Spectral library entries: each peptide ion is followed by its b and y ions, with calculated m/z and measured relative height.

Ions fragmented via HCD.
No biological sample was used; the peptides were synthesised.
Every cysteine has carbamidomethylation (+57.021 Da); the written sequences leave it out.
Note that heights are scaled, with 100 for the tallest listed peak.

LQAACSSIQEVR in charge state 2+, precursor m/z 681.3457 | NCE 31
[
1) 175.119 8 <y1>
2) 242.150 57 <b2>
3) 274.187 10 <y2>
4) 313.187 27 <b3>
5) 384.224 5 <b4>
6) 403.230 6 <y3>
7) 489.737 3 <y8++>
8) 525.256 1 <y9++>
9) 531.289 10 <y4>
10) 544.255 1 <b5>
11) 560.774 1 <y10++>
12) 624.804 2 <y11++>
13) 644.373 7 <y5>
14) 718.319 1 <b7>
15) 731.405 14 <y6>
16) 818.437 30 <y7>
17) 978.467 44 <y8>
18) 1049.504 41 <y9>
19) 1120.542 100 <y10>
20) 1248.600 1 <y11>
]

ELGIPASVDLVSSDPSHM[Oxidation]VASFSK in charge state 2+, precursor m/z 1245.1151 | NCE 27
[
1) 234.145 1 <y2>
2) 243.134 2 <b2>
3) 300.155 20 <b3>
4) 381.213 3 <y3>
5) 413.239 9 <b4>
6) 468.245 8 <y4>
7) 539.282 4 <y5>
8) 581.329 4 <b6>
9) 638.351 2 <y6>
10) 668.361 2 <b7>
11) 767.430 3 <b8>
12) 785.386 2 <y7>
13) 882.457 4 <b9>
14) 911.438 1 <y17++>
15) 922.445 2 <y8>
16) 954.954 4 <y18++>
17) 995.541 3 <b10>
18) 1038.999 100 <y20++>
19) 1094.609 6 <b11>
20) 1095.541 3 <y21++>
21) 1106.530 29 <y10>
22) 1124.052 6 <y22++>
23) 1180.594 4 <y23++>
24) 1181.641 2 <b12>
25) 1221.557 5 <y11>
26) 1308.589 6 <y12>
27) 1383.700 7 <b14>
28) 1395.621 21 <y13>
29) 1494.689 7 <y14>
30) 1607.773 4 <y15>
31) 1704.844 2 <b17>
32) 1722.800 8 <y16>
33) 1821.869 2 <y17>
34) 1908.901 3 <y18>
35) 1979.938 2 <y19>
]

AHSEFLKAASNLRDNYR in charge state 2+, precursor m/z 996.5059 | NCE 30
[
1) 175.119 34 <y1>
2) 209.103 29 <b2>
3) 296.135 8 <b3>
4) 425.178 10 <b4>
5) 452.225 100 <y3>
6) 567.252 12 <y4>
7) 572.246 24 <b5>
8) 685.330 28 <b6>
9) 784.421 44 <y13++>
10) 813.425 11 <b7>
11) 848.942 10 <y14++>
12) 884.462 13 <b8>
13) 892.458 28 <y15++>
14) 955.500 24 <b9>
15) 960.987 13 <y16++>
16) 1179.587 13 <y10>
17) 1540.787 36 <b14>
]

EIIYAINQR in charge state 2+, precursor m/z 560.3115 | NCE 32
[
1) 175.119 17 <y1>
2) 243.134 33 <b2>
3) 303.178 4 <y2>
4) 356.218 6 <b3>
5) 382.706 4 <y6++>
6) 417.220 17 <y3>
7) 530.305 34 <y4>
8) 601.342 67 <y5>
9) 764.405 100 <y6>
10) 877.489 56 <y7>
]

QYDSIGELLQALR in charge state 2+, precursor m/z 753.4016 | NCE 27
[
1) 175.119 6 <y1>
2) 288.203 4 <y2>
3) 292.129 10 <b2>
4) 359.240 11 <y3>
5) 407.156 5 <b3>
6) 487.299 16 <y4>
7) 494.188 6 <b4>
8) 506.811 1 <y9++>
9) 550.327 1 <y10++>
10) 600.383 16 <y5>
11) 607.272 4 <b5>
12) 664.294 1 <b6>
13) 689.372 1 <y12++>
14) 713.467 19 <y6>
15) 793.336 1 <b7>
16) 842.509 12 <y7>
17) 899.531 100 <y8>
18) 906.420 2 <b8>
19) 1012.615 14 <y9>
20) 1019.504 1 <b9>
21) 1099.647 14 <y10>
22) 1147.563 1 <b10>
23) 1214.674 29 <y11>
24) 1218.600 1 <b11>
25) 1331.684 1 <b12>
26) 1377.737 3 <y12>
]

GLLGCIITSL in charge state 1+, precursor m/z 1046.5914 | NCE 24
[
1) 284.197 3 <b3>
2) 320.182 4 <y3>
3) 341.218 4 <b4>
4) 433.266 4 <y4>
5) 501.249 29 <b5>
6) 546.350 5 <y5>
7) 614.333 94 <b6>
8) 706.380 5 <y6>
9) 727.417 100 <b7>
10) 763.402 9 <y7>
11) 828.465 63 <b8>
12) 876.486 13 <y8>
13) 915.497 68 <b9>
]

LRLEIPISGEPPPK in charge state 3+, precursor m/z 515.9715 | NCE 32
[
1) 147.113 2 <y1>
2) 171.113 1 <y3++>
3) 219.639 1 <y4++>
4) 244.166 6 <y2>
5) 256.663 2 <b4++>
6) 270.192 3 <b2>
7) 313.205 2 <b5++>
8) 341.218 15 <y3>
9) 356.187 1 <y7++>
10) 361.732 17 <b6++>
11) 383.277 1 <b3>
12) 418.274 1 <b7++>
13) 438.271 70 <y4>
14) 461.256 8 <y9++>
15) 512.319 41 <b4>
16) 567.314 1 <y5>
17) 624.335 9 <y6>
18) 625.403 100 <b5>
19) 711.367 60 <y7>
20) 722.456 1 <b6>
21) 824.451 9 <y8>
22) 835.540 8 <b7>
23) 921.504 4 <y9>
24) 979.594 1 <b9>
25) 1108.636 1 <b10>
]

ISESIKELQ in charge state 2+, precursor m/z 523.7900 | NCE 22
[
1) 147.076 67 <y1>
2) 201.123 65 <b2>
3) 260.160 12 <y2>
4) 330.166 8 <b3>
5) 389.203 4 <y3>
6) 417.198 12 <b4>
7) 423.732 12 <y7++>
8) 450.755 3 <b8++>
9) 467.248 15 <y8++>
10) 517.298 41 <y4>
11) 530.282 9 <b5>
12) 630.382 21 <y5>
13) 658.377 2 <b6>
14) 717.414 58 <y6>
15) 787.420 22 <b7>
16) 846.457 92 <y7>
17) 900.504 62 <b8>
18) 933.489 100 <y8>
]

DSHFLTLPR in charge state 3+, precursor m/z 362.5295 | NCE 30
[
1) 136.589 6 <y2++>
2) 175.119 46 <y1>
3) 193.132 2 <y3++>
4) 272.172 100 <y2>
5) 340.125 33 <b3>
6) 385.256 18 <y3>
7) 486.303 22 <y4>
8) 487.194 20 <b4>
9) 599.388 2 <y5>
10) 600.278 8 <b5>
11) 701.325 3 <b6>
12) 746.456 2 <y6>
]

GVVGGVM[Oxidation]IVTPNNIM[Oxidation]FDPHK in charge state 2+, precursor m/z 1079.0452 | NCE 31
[
1) 147.113 9 <y1>
2) 157.097 9 <b2>
3) 256.166 6 <b3>
4) 284.172 10 <y2>
5) 313.187 11 <b4>
6) 370.208 32 <b5>
7) 381.224 100 <y3>
8) 469.277 23 <b6>
9) 496.251 9 <y4>
10) 616.312 34 <b7>
11) 643.320 15 <y5>
12) 729.396 29 <b8>
13) 790.355 20 <y6>
14) 828.465 15 <b9>
15) 1017.482 7 <y8>
16) 1050.534 6 <y19++>
17) 1228.578 99 <y10>
18) 1329.626 78 <y11>
19) 1428.694 44 <y12>
20) 1541.778 20 <y13>
21) 1688.813 9 <y14>
]

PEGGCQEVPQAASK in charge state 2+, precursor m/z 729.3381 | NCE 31
[
1) 147.113 5 <y1>
2) 227.103 19 <b2>
3) 234.145 16 <y2>
4) 284.124 8 <b3>
5) 305.182 13 <y3>
6) 341.146 5 <b4>
7) 376.219 12 <y4>
8) 479.254 1 <y9++>
9) 501.176 7 <b5>
10) 504.278 3 <y5>
11) 559.269 1 <y10++>
12) 601.330 100 <y6>
13) 616.290 1 <y12++>
14) 629.235 6 <b6>
15) 680.812 2 <y13++>
16) 700.399 15 <y7>
17) 758.277 20 <b7>
18) 829.441 7 <y8>
19) 857.346 40 <b8>
20) 954.399 1 <b9>
21) 957.500 7 <y9>
22) 1082.457 3 <b10>
23) 1117.531 4 <y10>
24) 1153.494 3 <b11>
25) 1174.552 5 <y11>
26) 1224.531 4 <b12>
27) 1231.574 23 <y12>
28) 1311.563 1 <b13>
29) 1360.616 5 <y13>
]